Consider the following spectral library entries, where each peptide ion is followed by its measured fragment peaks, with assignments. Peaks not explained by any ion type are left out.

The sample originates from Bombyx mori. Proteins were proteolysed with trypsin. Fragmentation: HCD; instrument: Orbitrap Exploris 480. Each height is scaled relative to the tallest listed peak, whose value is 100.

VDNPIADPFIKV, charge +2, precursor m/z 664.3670
[187.11, 26%] [a_2]
[215.10, 64%] [b_2]
[229.15, 8%] [y_2-17]
[246.18, 90%] [y_2]
[329.15, 37%] [b_3]
[359.27, 15%] [y_3]
[409.17, 12%] [b_4-17]
[500.30, 16%] [y_9^2]
[522.25, 10%] [b_5-17]
[603.39, 100%] [y_5]
[718.42, 21%] [y_6]
[789.45, 42%] [y_7]
[902.53, 19%] [y_8]
[999.59, 48%] [y_9]
Confidence in the match: 99%

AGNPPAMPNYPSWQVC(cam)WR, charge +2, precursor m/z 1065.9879
[159.09, 2%] [imm W]
[167.12, 1%] [PP-28 internal]
[169.10, 4%] [PA internal]
[175.12, 11%] [y_1]
[195.11, 2%] [PP internal]
[212.10, 5%] [NP internal]
[243.11, 15%] [b_3]
[266.15, 15%] [PPA internal]
[269.13, 1%] [GNP internal]
[300.14, 3%] [PAM internal]
[323.14, 6%] [b_4-17]
[340.16, 4%] [b_4]
[361.20, 3%] [y_2]
[375.17, 3%] [PNY internal]
[397.19, 17%] [PPAM internal]
[420.19, 4%] [b_5-17]
[491.23, 6%] [b_6-17]
[508.25, 5%] [b_6]
[521.23, 6%] [y_3]
[608.29, 1%] [PPAMPN internal]
[611.30, 3%] [a_7]
[620.30, 4%] [y_4]
[622.27, 18%] [b_7-17]
[639.29, 17%] [b_7]
[746.84, 3%] [y_11^2]
[748.36, 4%] [y_5]
[896.40, 3%] [y_14^2]
[934.44, 2%] [y_6]
[936.42, 2%] [y_15-17^2]
[944.94, 50%] [y_15^2]
[1013.43, 2%] [b_10]
[1021.48, 2%] [y_7]
[1101.49, 2%] [y_8-17]
[1118.52, 31%] [y_8]
[1281.58, 7%] [y_9]
[1395.62, 4%] [y_10]
[1474.68, 1%] [y_11-18]
[1475.63, 4%] [y_11-17]
[1492.68, 100%] [y_11]
[1494.66, 7%] [b_14-17]
[1623.72, 13%] [y_12]
[1694.78, 6%] [y_13]
[1791.82, 19%] [y_14]
Confidence in the match: 99%

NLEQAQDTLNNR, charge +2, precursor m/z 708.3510
[175.12, 18%] [y_1]
[200.14, 100%] [a_2]
[211.11, 10%] [b_2-17]
[215.14, 4%] [TL internal]
[228.13, 60%] [b_2]
[240.10, 16%] [EQ-18 internal]
[243.13, 5%] [LE internal]
[258.11, 9%] [EQ internal]
[272.14, 4%] [y_2-17]
[289.16, 9%] [y_2]
[311.14, 10%] [EQA-18 internal]
[329.15, 3%] [EQA internal]
[339.17, 5%] [b_3-18]
[340.15, 8%] [b_3-17]
[357.18, 30%] [b_3]
[386.18, 6%] [y_3-17]
[403.21, 18%] [y_3]
[468.21, 3%] [b_4-17]
[485.24, 5%] [b_4]
[516.29, 12%] [y_4]
[521.25, 6%] [y_9-18^2]
[556.28, 5%] [b_5]
[617.34, 39%] [y_5]
[714.36, 4%] [y_6-18]
[715.34, 4%] [y_6-17]
[732.37, 39%] [y_6]
[842.42, 6%] [y_7-18]
[843.40, 11%] [y_7-17]
[860.42, 49%] [y_7]
[913.45, 4%] [y_8-18]
[914.44, 7%] [y_8-17]
[931.46, 69%] [y_8]
[1041.51, 9%] [y_9-18]
[1042.49, 24%] [y_9-17]
[1059.51, 54%] [y_9]
[1170.55, 9%] [y_10-18]
[1171.54, 10%] [y_10-17]
[1188.56, 45%] [y_10]
Confidence in the match: 99%